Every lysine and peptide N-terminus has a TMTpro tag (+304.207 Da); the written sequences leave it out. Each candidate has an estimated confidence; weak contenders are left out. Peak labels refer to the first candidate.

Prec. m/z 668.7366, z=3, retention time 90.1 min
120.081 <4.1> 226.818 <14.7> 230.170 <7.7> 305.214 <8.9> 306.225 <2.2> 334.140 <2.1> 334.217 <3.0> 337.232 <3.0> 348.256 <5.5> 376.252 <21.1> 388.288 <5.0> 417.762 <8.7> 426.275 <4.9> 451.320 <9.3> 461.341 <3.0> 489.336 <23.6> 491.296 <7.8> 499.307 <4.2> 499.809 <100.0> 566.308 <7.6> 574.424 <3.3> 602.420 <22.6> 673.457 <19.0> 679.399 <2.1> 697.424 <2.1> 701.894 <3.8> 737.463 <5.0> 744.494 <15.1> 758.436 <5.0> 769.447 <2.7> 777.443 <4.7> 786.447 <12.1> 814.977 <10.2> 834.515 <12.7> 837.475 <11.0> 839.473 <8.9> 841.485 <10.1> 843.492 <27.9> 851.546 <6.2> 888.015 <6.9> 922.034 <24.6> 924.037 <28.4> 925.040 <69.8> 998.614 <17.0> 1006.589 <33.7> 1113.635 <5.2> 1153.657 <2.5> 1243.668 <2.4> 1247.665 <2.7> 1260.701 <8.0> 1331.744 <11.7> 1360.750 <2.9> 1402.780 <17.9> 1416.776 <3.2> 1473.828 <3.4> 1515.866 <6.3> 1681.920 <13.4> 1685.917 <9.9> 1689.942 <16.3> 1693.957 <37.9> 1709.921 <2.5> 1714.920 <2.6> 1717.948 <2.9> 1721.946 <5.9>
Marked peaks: 451.320 y1 | 851.546 y4 | 426.275 y4++ | 998.614 y5 | 499.809 y5++ | 1113.635 y6 | 1260.701 y7 | 1331.744 y8 | 1402.780 y9 | 701.894 y9++ | 1515.866 y10 | 758.436 y10++ | 814.977 y11++ | 376.252 b1 | 489.336 b2 | 602.420 b3 | 673.457 b4 | 744.494 b5 | 1006.589 b7 | 1153.657 b8 | 777.443 b11++ | 737.463 y3-NH3 | 834.515 y4-NH3 | 417.762 y4-NH3++ | 491.296 y5-NH3++ | 348.256 a1 | 461.341 a2 | 574.424 a3 | 334.140 internal AFD | 120.081 immonium F | 305.214 intact tag
Possible peptides:
1) ALLAAFDFPFRK, 99%
Monoisotopic mass: 2003.1853 Da; Intensity explained: 53%; Cleavages seen: 9 of 11; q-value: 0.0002; Observed mass: 2003.188 Da; Order not fixed by the main ion series: P9-R11

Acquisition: Proteolysis was carried out with trypsin. Spectra from Orbitrap Fusion Lumos.